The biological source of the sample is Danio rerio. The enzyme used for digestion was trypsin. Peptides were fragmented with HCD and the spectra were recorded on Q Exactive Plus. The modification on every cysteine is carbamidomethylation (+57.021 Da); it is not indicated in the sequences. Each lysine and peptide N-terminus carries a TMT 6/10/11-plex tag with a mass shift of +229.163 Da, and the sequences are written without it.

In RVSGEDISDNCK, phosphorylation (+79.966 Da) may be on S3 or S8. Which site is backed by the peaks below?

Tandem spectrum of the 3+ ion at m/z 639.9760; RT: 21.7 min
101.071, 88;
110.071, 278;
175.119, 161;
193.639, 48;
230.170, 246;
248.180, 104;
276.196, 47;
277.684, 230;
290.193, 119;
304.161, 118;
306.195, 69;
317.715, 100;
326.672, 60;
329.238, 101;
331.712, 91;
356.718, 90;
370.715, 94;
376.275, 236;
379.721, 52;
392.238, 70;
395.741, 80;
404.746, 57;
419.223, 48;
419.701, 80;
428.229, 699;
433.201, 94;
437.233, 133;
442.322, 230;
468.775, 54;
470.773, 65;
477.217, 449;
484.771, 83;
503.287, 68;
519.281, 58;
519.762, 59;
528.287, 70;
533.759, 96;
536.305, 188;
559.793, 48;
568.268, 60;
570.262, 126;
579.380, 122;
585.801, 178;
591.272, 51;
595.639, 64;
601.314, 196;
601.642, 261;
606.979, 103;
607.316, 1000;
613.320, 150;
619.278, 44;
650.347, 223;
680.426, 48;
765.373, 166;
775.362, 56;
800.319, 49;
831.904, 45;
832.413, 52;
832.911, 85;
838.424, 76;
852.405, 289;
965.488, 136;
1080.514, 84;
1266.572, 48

site: S3 | peptide: RVS(+79.97)GEDISDNCK. The observation of b6++ at 477.217, y5+ at 852.405 and y6+ at 965.488 is consistent with S3 and inconsistent with S8.

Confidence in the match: almost certain, 99%
Ions assigned:
607.316,parent-H3PO4+++
428.229,b6-H3PO4++
477.217,b6++
852.405,y5+
230.170,intact tag
376.275,y1+
277.684,b3-H3PO4++
650.347,y3+
536.305,y2+
585.801,b9-H3PO4++
765.373,y4+
965.488,y6+
533.759,b7++
370.715,b5-H3PO4++
1080.514,y7+
484.771,b7-H3PO4++
419.701,b5++
528.287,b8-H3PO4++
306.195,b4-H3PO4++
568.268,b8-H2O++
326.672,b3++
519.281,y2-NH3+
193.639,b1++
1266.572,y9+